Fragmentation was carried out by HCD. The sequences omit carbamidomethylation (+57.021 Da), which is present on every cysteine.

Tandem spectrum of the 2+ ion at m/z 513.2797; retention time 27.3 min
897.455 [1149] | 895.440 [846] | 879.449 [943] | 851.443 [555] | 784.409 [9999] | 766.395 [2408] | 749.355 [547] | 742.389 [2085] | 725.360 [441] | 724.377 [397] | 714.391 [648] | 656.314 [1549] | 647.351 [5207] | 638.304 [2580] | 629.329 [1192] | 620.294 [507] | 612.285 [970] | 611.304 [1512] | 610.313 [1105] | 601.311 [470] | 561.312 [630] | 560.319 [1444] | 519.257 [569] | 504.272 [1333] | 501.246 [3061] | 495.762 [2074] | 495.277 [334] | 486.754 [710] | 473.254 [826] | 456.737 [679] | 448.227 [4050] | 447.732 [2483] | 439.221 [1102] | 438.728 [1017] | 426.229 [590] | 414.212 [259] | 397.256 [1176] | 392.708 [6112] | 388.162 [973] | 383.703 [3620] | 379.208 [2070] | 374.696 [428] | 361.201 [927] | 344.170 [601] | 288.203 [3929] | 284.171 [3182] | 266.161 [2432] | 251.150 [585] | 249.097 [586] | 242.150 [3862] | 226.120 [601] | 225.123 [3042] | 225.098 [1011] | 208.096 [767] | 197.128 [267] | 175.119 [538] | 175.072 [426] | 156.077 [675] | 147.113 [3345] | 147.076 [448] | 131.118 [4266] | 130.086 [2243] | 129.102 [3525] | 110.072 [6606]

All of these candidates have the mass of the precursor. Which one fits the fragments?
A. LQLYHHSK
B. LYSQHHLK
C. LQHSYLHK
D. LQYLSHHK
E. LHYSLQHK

LQHSYLHK, listed as C. Tally of matched b and y ions: 6 for A, 4 for B, 12 for C, 8 for D and 8 for E.

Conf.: very strong
Explained peaks: 110.072: immonium H | 129.102: y1-H2O | 130.086: y1-NH3 | 147.113: y1 | 225.098: int HS | 225.123: b2-NH3 | 242.150: b2 | 251.150: int LH | 266.161: y2-H2O | 284.171: y2 | 361.201: b3-H2O | 379.208: b3 | 383.703: y6-H2O 2+ | 388.162: int HSY | 392.708: y6 2+ | 397.256: y3 | 414.212: int YLH | 447.732: y7-H2O 2+ | 448.227: b4-H2O | 456.737: y7 2+ | 501.246: int HSYL | 504.272: precursor-H2O 2+ | 560.319: y4 | 647.351: y5 | 714.391: a6 | 724.377: b6-H2O | 725.360: b6-NH3 | 742.389: b6 | 766.395: y6-H2O | 784.409: y6 | 879.449: b7 | 895.440: y7-NH3